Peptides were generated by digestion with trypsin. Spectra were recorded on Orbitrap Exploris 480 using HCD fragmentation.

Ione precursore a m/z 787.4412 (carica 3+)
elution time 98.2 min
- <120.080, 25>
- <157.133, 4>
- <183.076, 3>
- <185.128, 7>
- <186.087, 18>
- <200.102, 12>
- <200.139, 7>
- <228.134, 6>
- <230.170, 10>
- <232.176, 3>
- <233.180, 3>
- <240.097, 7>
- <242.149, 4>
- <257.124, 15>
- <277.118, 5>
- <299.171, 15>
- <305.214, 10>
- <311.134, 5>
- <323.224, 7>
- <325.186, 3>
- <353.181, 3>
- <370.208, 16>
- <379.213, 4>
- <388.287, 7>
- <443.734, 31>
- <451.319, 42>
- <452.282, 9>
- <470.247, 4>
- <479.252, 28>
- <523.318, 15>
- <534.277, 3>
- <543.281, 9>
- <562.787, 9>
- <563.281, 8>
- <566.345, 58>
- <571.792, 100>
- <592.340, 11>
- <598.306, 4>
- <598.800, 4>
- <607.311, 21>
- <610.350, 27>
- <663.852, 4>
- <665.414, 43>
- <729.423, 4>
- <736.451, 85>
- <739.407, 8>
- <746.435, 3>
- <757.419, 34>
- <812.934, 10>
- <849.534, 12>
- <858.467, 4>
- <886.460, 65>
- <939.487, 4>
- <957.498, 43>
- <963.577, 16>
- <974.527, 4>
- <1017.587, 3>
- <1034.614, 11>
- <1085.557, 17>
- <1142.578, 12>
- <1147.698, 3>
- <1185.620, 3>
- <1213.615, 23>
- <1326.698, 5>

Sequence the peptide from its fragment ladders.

Precursor record: m/z 787.4412 | charge 3+ | neutral mass 2359.302 Da.

y-ion ladder, read starting at the C-terminus, from H2O plus a proton (19.018):
y1 451.319: +432.301 = K(+304.21)
y2 566.345: +115.026 = D
y3 665.414: +99.069 = V
y4 736.451: +71.037 = A
y5 849.534: +113.083 = L/I
y6 963.577: +114.043 = N
y7 1034.614: +71.037 = A
y8 1147.698: +113.084 = L/I
Delta mass, final y ion to intact peptide (MH+): 1212.61 = a stretch that the mass alone does not identify

Stepping through the b ions from the N-terminus, beginning from a proton (1.007):
b1 452.282: +451.275 = F with the terminal +304.21
b2 523.318: +71.036 = A
b3 610.350: +87.032 = S
b4 757.419: +147.069 = F
b5 886.460: +129.041 = E
b6 957.498: +71.038 = A
b7 1085.557: +128.059 = Q
b8 1142.578: +57.021 = G
b9 1213.615: +71.037 = A
b10 1326.698: +113.083 = L/I

Peptide match [+304.2071]-FASFEAQGALANIAVDK[+304.2071]; calc. mass 2359.303 Da. The mass differences alone cannot distinguish L from I.

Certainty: 99%
Labelled peaks: 451.319: y1; 566.345: y2; 665.414: y3; 736.451: y4; 849.534: y5; 963.577: y6; 1034.614: y7; 1147.698: y8; 452.282: b1; 523.318: b2; 610.350: b3; 757.419: b4; 886.460: b5; 957.498: b6; 1085.557: b7; 1142.578: b8; 1213.615: b9; 1326.698: b10; 1017.587: y7-NH3; 729.423: y12-NH3++; 592.340: b3-H2O; 739.407: b4-H2O; 939.487: b6-H2O; 858.467: a5; 1185.620: a9; 157.133: AL-CO internal; 185.128: AL internal; 186.087: QG internal; 200.102: AQ internal; 200.139: NI-CO internal; 228.134: NI internal; 242.149: GAL internal; 257.124: AQG internal; 277.118: FE internal; 299.171: LAN internal; 370.208: QGAL internal; 120.080: F immonium; 305.214: whole tag